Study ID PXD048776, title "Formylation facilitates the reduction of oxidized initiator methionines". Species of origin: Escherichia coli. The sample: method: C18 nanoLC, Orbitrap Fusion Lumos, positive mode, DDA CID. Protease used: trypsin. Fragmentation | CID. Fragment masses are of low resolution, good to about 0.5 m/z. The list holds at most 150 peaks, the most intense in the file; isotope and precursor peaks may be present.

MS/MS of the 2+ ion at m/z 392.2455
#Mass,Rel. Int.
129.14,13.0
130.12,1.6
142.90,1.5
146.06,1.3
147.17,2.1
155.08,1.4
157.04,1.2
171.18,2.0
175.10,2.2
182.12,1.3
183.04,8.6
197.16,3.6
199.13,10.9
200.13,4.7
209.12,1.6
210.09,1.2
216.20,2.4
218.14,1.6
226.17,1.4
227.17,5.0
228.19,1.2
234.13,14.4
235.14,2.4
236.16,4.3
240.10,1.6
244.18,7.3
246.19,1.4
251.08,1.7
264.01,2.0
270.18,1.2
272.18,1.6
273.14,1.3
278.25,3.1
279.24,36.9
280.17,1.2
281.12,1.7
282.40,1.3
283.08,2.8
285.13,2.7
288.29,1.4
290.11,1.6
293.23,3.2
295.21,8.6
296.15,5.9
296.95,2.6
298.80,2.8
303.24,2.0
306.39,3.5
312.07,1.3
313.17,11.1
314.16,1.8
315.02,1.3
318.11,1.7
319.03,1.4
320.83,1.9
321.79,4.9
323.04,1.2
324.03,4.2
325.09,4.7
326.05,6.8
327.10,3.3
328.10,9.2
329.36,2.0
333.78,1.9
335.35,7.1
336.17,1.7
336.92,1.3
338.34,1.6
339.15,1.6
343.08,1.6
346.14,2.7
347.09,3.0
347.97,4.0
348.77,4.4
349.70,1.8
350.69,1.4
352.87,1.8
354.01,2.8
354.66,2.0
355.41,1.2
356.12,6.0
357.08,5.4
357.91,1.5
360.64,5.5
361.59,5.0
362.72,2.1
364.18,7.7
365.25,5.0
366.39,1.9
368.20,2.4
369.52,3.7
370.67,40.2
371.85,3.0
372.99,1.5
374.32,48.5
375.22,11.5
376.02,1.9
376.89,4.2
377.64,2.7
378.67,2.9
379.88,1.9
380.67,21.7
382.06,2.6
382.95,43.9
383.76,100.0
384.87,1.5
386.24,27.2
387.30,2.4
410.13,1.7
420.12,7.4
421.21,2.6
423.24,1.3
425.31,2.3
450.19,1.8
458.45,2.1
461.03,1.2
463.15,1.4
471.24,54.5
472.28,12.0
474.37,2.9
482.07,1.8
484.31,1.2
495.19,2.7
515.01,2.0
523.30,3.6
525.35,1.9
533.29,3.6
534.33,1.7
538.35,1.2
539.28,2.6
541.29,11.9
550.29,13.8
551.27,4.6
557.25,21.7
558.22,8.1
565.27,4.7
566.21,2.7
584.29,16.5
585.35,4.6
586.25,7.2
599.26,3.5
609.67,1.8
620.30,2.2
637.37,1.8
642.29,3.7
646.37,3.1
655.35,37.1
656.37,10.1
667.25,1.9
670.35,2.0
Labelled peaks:
175.10,y1
183.04,b2-NH3
295.21,b3-H2O
313.17,b3
328.10,y6^2+
356.12,y3-H2O
374.32,y3
375.22,y3 isotope
382.95,precursor-H2O^2+
471.24,y4
472.28,y4 isotope
584.29,y5
585.35,y5 isotope
655.35,y6
656.37,y6 isotope
ID: KAIPQAR 95%
Modifications: none; Molecular formula: C34H62N12O9; Matched intensity: 31%; Taxon: Escherichia coli; Measured neutral mass: 782.476 Da